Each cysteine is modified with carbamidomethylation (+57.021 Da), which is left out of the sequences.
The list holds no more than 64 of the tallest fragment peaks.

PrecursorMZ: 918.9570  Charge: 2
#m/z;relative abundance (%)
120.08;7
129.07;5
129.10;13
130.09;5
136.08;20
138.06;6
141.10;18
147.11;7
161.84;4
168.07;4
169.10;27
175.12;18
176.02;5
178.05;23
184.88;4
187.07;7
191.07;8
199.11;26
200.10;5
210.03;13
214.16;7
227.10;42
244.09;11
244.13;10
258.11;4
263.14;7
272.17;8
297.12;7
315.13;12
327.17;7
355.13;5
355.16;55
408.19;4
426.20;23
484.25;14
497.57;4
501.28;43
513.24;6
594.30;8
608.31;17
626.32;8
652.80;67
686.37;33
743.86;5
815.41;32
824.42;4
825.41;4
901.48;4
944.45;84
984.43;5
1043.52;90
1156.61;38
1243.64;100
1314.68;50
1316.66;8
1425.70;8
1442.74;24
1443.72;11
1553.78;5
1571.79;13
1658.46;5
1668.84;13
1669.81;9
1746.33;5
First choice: PAPEQASLVEEGQPQTR (confident, 99%)
Modified residues: none
Elemental formula: C77H125N23O29
Calculated monoisotopic mass: 1835.9014 Da
Precursor mass error: -1.0 ppm
Cleavages seen: 12 of 16
From protein: Plakophilin-4 (PKP4, Q99569)
Taxon: Homo sapiens
Neutral mass: 1835.899 Da
Ions assigned: y11 = 1243.64, y9 = 1043.52, y8 = 944.45, int PEQ = 355.16, y12 = 1314.68, y4 = 501.28, int PE = 227.10, y10 = 1156.61, y6 = 686.37, y7 = 815.41, b2 = 169.10, int PE-28 = 199.11, y13 = 1442.74, int APEQ = 426.20, y1 = 175.12, a2 = 141.10, y4-17 = 484.25, y15 = 1668.84, y14 = 1571.79, int EGQ = 315.13, y13-17 = 1425.70, b6 = 594.30, int PEQASL = 626.32, int EG = 187.07, int PQT = 327.17, int EGQ-18 = 297.12, int PEQAS = 513.24, int QA = 200.10, y14-18 = 1553.78, int EQ = 258.11

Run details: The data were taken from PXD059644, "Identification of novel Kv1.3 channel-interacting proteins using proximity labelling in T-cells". Origin (species): Homo sapiens. Proximity-labelling proteomics to find proteins interacting with the Kv1.3 potassium channel in Jurkat T cells. TurboID was fused to the N or C terminus of Kv1.3, or to a C-terminal fusion lacking the PDZ-binding motif, and stably expressed. Biotinylated proteins (streptavidin pull-down) and whole-cell proteomes were compared with untransduced control cells (n=3 per group). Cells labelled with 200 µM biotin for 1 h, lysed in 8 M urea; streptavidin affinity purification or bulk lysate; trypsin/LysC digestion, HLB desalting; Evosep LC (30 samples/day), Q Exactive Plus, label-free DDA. Recorded for this sample: strain: Jurkat clone E6-1; material: cells; medium: RPMI-1640 with 10% FBS. Proteins were proteolysed with trypsin. Multiply charged fragments may be listed at their singly charged m/z, since the data were charge-deconvoluted.